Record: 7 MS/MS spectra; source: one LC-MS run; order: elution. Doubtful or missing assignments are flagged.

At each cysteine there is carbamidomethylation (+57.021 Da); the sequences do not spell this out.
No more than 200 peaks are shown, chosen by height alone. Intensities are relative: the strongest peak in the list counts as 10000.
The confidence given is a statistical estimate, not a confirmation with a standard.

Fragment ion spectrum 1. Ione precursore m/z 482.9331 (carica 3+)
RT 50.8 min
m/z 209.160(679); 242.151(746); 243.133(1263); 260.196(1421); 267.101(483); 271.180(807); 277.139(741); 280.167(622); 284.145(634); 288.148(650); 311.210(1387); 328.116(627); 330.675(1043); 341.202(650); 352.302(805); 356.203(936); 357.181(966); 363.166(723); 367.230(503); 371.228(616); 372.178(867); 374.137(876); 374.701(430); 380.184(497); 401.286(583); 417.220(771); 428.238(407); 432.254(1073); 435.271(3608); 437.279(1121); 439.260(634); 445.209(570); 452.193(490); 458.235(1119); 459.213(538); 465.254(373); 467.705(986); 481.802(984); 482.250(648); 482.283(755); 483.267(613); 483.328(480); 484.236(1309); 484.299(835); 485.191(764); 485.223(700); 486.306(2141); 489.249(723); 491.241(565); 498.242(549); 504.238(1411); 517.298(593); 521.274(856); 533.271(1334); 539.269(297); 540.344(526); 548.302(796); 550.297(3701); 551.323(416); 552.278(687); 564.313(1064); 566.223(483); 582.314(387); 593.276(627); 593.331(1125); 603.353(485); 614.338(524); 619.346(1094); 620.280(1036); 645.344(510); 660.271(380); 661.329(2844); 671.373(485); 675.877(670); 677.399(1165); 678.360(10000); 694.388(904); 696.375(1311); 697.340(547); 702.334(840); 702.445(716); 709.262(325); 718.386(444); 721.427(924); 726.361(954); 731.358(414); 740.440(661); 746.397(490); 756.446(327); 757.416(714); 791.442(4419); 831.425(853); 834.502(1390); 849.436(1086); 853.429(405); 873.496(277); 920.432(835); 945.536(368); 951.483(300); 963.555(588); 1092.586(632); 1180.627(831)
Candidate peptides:
* PAVSEELKDAFLK - 75%
Measured neutral mass: 1445.777 Da
Assignments: 260.196 = y2+ +LK; 593.331 = y5+ +DAF; 721.427 = y6+ +K; 834.502 = y7+ +L; 963.555 = y8+ +E; 1092.586 = y9+ +E; 726.361 = b7+; 945.536 = y8-H2O+; 951.483 = b9-H2O+

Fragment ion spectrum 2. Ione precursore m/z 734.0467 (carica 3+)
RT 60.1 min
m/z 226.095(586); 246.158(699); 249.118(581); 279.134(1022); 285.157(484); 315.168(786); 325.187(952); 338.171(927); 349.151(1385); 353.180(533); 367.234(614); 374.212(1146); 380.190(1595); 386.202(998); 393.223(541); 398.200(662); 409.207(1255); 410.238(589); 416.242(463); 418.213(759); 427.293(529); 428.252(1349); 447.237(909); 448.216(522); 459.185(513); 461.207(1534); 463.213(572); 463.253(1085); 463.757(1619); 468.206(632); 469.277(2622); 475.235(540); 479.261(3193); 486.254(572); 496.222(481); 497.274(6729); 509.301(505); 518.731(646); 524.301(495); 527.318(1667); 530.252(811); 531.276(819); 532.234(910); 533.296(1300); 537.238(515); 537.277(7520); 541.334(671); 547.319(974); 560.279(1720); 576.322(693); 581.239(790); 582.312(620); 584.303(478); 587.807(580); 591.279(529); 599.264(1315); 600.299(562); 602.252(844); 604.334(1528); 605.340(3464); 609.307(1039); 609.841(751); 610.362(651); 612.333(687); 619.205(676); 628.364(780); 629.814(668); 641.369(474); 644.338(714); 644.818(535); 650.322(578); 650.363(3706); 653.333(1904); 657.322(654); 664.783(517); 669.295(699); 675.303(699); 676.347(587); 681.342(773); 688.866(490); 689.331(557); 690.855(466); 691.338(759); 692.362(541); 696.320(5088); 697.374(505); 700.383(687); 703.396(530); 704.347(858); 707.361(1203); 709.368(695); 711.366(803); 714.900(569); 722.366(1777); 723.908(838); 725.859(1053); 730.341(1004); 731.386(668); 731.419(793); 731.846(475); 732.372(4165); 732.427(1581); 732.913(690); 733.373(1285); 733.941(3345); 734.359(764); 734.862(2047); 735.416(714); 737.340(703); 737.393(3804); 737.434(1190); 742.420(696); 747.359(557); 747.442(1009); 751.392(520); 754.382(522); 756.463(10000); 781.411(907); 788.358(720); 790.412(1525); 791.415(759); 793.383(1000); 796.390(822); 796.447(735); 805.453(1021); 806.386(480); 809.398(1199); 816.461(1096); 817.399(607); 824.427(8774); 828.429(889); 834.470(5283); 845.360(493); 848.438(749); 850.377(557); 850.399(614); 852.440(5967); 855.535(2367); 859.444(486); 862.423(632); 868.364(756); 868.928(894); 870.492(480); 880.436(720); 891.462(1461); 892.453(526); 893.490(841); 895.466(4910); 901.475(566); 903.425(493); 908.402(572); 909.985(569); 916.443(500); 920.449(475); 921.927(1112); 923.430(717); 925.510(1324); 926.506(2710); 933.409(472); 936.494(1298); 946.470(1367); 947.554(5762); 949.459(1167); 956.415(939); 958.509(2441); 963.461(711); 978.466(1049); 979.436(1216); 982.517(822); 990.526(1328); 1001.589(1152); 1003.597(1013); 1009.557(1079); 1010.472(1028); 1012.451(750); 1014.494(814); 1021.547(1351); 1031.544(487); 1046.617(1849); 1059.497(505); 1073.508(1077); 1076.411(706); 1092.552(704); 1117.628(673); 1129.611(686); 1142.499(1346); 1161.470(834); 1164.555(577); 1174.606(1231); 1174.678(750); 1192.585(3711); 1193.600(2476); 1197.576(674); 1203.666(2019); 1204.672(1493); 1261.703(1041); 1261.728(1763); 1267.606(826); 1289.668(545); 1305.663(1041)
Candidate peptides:
* GVSGPVPN(+0.98)GPTLDIASSLYQAR - 85%
Precursor mass error: +0.5 ppm
Intensity explained: 25%
Cleavages seen: 10 of 21
Measured neutral mass: 2199.118 Da
Assignments: 246.158 = y2+ +AR; 374.212 = y3+ +Q; 537.277 = y4+ +Y; 650.363 = y5+ +L; 737.393 = y6+ +S; 824.427 = y7+ +S; 895.466 = y8+ +A; 852.440 = y16++; 398.200 = b5+; 497.274 = b6+ +V; 1192.585 = b13+; 1305.663 = b14+ +I; 990.526 = y9-H2O+; 709.368 = y13-NH3++; 380.190 = b5-H2O+; 479.261 = b6-H2O+; 576.322 = b7-H2O+; 691.338 = b8-H2O+; 946.470 = b11-H2O+; 469.277 = a6+; 409.207 = internal-PVPN(+0.98); 468.206 = internal-PN(+0.98)GPT

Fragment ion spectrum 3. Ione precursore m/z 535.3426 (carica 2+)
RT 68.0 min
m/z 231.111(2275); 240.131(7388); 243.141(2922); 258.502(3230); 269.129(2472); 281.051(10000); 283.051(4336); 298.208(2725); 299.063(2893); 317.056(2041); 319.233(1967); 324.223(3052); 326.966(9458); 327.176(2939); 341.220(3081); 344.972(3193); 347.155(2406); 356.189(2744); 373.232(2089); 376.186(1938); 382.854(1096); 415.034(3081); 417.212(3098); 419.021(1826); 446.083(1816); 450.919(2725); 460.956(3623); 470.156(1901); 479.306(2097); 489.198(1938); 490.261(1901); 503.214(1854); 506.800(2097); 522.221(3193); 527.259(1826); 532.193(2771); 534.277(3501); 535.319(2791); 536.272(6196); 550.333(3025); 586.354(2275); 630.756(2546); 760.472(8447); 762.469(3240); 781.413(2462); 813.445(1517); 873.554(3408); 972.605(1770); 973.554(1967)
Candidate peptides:
* PVIPLVLYR - 75%
Measured neutral mass: 1068.671 Da
Assignments: 550.333 = y4+; 760.472 = y6+ +PL; 873.554 = y7+ +I; 972.605 = y8+ +V

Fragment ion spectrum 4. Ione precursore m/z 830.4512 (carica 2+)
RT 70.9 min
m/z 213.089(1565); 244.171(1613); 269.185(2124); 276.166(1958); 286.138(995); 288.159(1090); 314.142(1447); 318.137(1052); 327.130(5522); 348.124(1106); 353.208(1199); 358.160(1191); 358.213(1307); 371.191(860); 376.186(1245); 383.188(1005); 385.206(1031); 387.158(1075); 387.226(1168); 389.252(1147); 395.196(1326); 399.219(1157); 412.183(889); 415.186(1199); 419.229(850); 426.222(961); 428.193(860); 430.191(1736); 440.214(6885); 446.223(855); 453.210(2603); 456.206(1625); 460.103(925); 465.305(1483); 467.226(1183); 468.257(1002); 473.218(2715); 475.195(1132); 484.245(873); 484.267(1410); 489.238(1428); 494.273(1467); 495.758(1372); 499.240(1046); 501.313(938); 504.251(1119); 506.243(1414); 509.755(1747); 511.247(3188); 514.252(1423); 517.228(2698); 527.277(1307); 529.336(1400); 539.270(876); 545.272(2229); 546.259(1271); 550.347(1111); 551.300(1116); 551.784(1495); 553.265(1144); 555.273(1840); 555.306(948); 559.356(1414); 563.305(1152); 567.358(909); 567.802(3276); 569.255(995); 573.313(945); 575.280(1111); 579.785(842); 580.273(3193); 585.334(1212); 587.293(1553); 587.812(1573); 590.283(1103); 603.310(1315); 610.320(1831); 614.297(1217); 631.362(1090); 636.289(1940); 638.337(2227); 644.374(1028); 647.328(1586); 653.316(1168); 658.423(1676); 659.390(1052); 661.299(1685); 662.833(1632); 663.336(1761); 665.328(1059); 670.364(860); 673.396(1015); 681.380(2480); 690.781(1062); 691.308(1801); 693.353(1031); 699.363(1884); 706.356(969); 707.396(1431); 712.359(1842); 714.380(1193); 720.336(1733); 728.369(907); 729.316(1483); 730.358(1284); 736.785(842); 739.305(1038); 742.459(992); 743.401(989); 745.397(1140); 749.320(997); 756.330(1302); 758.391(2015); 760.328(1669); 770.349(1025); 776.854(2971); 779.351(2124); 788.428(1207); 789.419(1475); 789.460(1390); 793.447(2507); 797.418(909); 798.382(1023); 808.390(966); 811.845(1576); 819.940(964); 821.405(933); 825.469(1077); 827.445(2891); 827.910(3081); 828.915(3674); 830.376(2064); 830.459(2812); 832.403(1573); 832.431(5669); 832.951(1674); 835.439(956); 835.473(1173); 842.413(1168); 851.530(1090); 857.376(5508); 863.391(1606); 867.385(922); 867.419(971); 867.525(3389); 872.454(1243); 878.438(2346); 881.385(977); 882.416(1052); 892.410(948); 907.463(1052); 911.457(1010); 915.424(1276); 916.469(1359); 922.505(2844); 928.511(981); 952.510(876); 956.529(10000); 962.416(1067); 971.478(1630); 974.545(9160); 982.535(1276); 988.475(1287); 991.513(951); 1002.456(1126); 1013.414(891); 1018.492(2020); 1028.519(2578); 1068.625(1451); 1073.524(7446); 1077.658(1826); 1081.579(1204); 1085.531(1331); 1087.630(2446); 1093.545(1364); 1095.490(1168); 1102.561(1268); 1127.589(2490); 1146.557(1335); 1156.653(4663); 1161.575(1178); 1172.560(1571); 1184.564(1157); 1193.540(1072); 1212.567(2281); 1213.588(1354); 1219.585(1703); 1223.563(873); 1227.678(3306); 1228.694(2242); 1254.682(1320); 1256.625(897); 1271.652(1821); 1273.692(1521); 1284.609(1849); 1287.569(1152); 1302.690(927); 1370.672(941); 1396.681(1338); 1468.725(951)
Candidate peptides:
* VSTVDALGQMVGLITR - 75%
Measured neutral mass: 1658.888 Da
Assignments: 276.166 = y2+ +TR; 389.252 = y3+ +I; 559.356 = y5+ +GL; 658.423 = y6+ +V; 789.460 = y7+ +M; 974.545 = y9+ +GQ; 1087.630 = y10+ +L; 1273.692 = y12+ +DA; 288.159 = b3+ +VST; 387.226 = b4+ +V; 743.401 = b8+; 1271.652 = b13+; 956.529 = y9-H2O+; 484.245 = b5-H2O+; 555.273 = b6-H2O+; 830.459 = precursor++

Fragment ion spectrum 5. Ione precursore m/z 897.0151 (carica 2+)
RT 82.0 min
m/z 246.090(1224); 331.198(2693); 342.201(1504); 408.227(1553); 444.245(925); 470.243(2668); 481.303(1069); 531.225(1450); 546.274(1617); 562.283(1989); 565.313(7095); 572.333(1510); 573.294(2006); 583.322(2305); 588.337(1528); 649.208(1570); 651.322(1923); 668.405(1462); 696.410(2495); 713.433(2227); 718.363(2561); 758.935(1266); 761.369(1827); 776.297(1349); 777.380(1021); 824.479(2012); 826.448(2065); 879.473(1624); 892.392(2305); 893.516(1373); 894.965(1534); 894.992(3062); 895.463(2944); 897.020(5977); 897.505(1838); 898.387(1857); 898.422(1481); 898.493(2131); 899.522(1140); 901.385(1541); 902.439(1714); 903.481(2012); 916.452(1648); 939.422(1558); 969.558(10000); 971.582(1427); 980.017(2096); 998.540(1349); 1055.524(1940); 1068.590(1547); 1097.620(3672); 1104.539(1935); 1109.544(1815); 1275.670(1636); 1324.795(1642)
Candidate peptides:
* (+26.02)-WGISLLQPVDTILPSK - 40%
Measured neutral mass: 1792.016 Da
Assignments: 331.198 = y3+ +PSK; 969.558 = y9+; 1097.620 = y10+ +Q; 470.243 = b4+; 583.322 = b5+ +L; 696.410 = b6+ +L; 824.479 = b7+ +Q; 565.313 = b5-H2O+; 897.020 = precursor++

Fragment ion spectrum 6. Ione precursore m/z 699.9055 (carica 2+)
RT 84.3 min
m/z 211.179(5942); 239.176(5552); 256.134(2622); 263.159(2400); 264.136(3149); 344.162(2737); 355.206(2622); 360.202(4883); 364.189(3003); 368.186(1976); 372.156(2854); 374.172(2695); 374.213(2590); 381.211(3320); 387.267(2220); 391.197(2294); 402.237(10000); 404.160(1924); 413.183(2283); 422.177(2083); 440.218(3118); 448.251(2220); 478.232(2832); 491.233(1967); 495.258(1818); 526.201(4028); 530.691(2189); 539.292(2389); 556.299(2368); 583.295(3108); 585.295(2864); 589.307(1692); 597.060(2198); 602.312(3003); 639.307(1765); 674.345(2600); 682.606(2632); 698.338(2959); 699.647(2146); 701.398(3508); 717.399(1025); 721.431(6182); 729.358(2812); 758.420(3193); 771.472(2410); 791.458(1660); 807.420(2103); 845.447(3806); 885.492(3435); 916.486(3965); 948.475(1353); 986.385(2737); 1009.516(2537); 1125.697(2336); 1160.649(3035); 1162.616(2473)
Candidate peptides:
* (+26.02)-LVYLYLINYAK - 85%
Precursor mass error: +0.4 ppm
Intensity explained: 30%
Cleavages seen: 6 of 10
Measured neutral mass: 1397.796 Da
Assignments: 381.211 = y3+ +YAK; 495.258 = y4+ +N; 721.431 = y6+ +LI; 1160.649 = y9+ +YLY; 239.176 = b2+ +(+26.02)-LV; 402.237 = b3+ +Y; 791.458 = b6+ +LYL; 364.189 = y3-NH3+; 478.232 = y4-NH3+; 211.179 = a2+; 391.197 = internal-INY; 440.218 = internal-YLY

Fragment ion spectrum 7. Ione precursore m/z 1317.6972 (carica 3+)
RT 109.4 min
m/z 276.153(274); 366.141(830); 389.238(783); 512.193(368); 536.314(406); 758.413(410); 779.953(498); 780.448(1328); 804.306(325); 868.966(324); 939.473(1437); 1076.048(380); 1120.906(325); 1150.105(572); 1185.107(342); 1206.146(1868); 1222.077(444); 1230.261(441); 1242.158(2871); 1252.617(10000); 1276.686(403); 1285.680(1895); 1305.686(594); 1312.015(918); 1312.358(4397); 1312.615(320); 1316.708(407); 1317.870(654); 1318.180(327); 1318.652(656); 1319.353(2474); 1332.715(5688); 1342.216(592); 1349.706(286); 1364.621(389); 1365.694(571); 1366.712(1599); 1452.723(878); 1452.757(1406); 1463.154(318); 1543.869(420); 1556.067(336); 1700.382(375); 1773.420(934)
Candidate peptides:
* LPDSDIGQIPTVIFGTVSGM(+15.99)IGVIASLPQEQYAFLEK selected as M+1 - 60%
Measured neutral mass: 3950.070 Da (M+1 peak)
Assignments: 276.153 = y2+ +EK; 389.238 = y3+ +L; 536.314 = y4+ +F; 1252.617 = y10+; 1365.694 = y11+ +L; 1452.723 = y12+ +S; 939.473 = b9+; 1349.706 = b13+; 1332.715 = b13-NH3+

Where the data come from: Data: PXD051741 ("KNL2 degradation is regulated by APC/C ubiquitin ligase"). Sample origin: Arabidopsis thaliana. Sample details: extract: IgG bead affinity purification, in-gel tryptic digest. Digestion protease: trypsin. Spectra from maXis.